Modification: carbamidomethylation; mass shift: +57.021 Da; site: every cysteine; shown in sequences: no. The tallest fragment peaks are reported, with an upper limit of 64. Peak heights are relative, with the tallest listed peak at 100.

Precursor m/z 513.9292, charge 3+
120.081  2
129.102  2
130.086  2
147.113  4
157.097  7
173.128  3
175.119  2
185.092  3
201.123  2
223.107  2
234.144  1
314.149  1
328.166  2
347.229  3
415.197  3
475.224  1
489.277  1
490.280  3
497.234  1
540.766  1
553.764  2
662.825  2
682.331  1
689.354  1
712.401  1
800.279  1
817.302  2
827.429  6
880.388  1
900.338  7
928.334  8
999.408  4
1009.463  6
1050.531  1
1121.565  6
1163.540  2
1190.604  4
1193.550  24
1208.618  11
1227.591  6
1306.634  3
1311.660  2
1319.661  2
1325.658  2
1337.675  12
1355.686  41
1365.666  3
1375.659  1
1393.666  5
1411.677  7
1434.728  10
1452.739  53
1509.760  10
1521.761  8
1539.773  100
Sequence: SPFTVGVAAPLDLSK plus a calcium ion in place of two protons (+37.947 Da), site not determined (possible)
Labelled peaks: prec at 1539.773, y14 at 1452.739, y13 at 1355.686, b12 at 1193.550, y13-H2O at 1337.675, y12 at 1208.618, y14-H2O at 1434.728, a2 at 157.097, b14 at 1393.666, y1 at 147.113, y12-H2O at 1190.604, b13 at 1306.634, y3 at 347.229, int. TV-CO at 173.128, b4-H2O at 415.197, b2 at 185.092, a14 at 1365.666, y1-H2O at 129.102, int. TV at 201.123, imm(F) at 120.081, y1-NH3 at 130.086, y2 at 234.144, b14-H2O at 1375.659, b3-H2O at 314.149

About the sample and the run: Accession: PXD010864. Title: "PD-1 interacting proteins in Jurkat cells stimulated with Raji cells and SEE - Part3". The sample comes from Homo sapiens. Affinity purification-mass spectrometry of Twin-Strep-tagged PD-1 expressed in Jurkat T cells to define the PD-1 interactome after contact with Raji B cells, with or without PD-L1 and the superantigen SEE. Cells were lysed before or 2 and 5 min after contact, with untagged PD-1 Jurkat cells as specificity controls, in three biological replicates. The runs here are peak lists from data-dependent runs used for spectral library building. Recorded for this sample: strain: Jurkat T cells with Raji B cells; material: cell lysate; extract: Strep-Tactin affinity purification of PD-1 complexes. For digestion, trypsin was used. The peptides were measured on Orbitrap Fusion Lumos. Multiply charged fragments may be listed at their singly charged m/z, since the data were charge-deconvoluted.